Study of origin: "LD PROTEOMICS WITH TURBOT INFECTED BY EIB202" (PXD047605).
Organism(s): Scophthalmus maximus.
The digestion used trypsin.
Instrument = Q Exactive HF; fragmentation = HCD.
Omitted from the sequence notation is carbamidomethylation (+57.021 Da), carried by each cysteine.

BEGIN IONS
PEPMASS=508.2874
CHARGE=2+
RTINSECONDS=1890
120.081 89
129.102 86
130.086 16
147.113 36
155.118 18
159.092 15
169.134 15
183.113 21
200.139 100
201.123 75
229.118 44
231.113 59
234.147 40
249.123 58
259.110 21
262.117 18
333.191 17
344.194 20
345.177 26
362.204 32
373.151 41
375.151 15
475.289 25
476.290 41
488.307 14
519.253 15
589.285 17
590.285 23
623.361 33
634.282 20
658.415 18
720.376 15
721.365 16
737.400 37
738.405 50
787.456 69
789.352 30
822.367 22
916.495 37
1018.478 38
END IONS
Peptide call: VEEAVDILK, 0.99
Elemental formula: C45H78N10O16 | Monoisotopic mass: 1014.5597 Da | Matched intensity: 29% | Backbone bonds with an ion: 5 of 8 | Observed mass: 1014.560 Da
Assignments: 129.102 y1-H2O, 130.086 y1-NH3, 147.113 y1, 201.123 a2, 229.118 b2, 488.307 y4, 658.415 y6, 787.456 y7, 916.495 y8
Probable second peptide in the scan: NLFKPVSTDGEWK, charge 3, m/z 507.60; its peaks: 333.191 y2, 519.253 y4, 634.282 y5, 822.367 y7, 1018.478 y9